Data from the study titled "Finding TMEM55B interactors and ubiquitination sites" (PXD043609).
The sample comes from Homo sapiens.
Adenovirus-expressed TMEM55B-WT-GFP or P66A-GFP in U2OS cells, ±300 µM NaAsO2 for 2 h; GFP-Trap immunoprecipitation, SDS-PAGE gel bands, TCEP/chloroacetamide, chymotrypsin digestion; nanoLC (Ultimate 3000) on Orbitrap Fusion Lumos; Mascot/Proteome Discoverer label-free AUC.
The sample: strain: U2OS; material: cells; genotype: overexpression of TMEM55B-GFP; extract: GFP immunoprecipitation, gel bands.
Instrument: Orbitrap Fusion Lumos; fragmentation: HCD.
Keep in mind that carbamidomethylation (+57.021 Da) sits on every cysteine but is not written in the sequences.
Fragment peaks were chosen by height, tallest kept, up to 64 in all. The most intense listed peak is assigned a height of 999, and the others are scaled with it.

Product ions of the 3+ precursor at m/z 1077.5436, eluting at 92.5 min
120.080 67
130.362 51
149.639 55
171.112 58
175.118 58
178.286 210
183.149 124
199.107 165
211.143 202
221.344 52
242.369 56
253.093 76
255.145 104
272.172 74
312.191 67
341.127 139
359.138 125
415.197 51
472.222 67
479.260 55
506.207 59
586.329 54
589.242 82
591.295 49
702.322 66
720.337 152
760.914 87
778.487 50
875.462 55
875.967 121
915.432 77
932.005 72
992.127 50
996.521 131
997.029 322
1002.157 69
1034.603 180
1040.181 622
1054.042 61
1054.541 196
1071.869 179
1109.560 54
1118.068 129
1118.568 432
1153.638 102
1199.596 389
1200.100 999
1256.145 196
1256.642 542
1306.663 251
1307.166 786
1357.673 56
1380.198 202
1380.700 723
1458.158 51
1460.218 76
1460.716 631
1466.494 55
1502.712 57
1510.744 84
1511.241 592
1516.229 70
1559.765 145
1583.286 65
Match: IPTCFTLYQDEITEREAEPYYLLLPR 99%
Mods: only the fixed ones
Molecular formula: C148H224N34O45S
Share of listed intensity explained: 43%
Bonds covered: 14 of 25
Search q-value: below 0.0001
Protein match: Autophagy protein 5 (ATG5, Q9H1Y0)
Position in protein: 16-41
Stretches of unproven order: I1-P2, T13-E18, P19-L24
Peak labels:
120.080 67 immonium F
130.362 51 unknown
149.639 55 unknown
171.112 58 unknown
175.118 58 y1
178.286 210 unknown
183.149 124 a2
199.107 165 unknown
211.143 202 b2
221.344 52 unknown
242.369 56 unknown
253.093 76 unknown
255.145 104 y2-NH3
272.172 74 y2
312.191 67 b3
341.127 139 PTC-H2O internal
359.138 125 PTC internal
415.197 51 unknown
472.222 67 b4
479.260 55 unknown
506.207 59 PTCF internal
586.329 54 unknown
589.242 82 unknown
591.295 49 unknown
702.322 66 b6-H2O
720.337 152 b6
760.914 87 unknown
778.487 50 unknown
875.462 55 y14^2
875.967 121 unknown
915.432 77 unknown
932.005 72 y15^2
992.127 50 unknown
996.521 131 y16^2
997.029 322 unknown
1002.157 69 unknown
1034.603 180 y8
1040.181 622 unknown
1054.042 61 y17^2
1054.541 196 unknown
1071.869 179 p-NH3^3
1109.560 54 y18-NH3^2
1118.068 129 y18^2
1118.568 432 unknown
1153.638 102 unknown
1199.596 389 y19^2
1200.100 999 y19^2 isotope
1256.145 196 y20^2
1256.642 542 y20^2 isotope
1306.663 251 y21^2
1307.166 786 unknown
1357.673 56 unknown
1380.198 202 y22^2
1380.700 723 unknown
1458.158 51 unknown
1460.218 76 y23^2
1460.716 631 unknown
1466.494 55 unknown
1502.712 57 unknown
1510.744 84 y24^2
1511.241 592 unknown
1516.229 70 unknown
1559.765 145 unknown
1583.286 65 unknown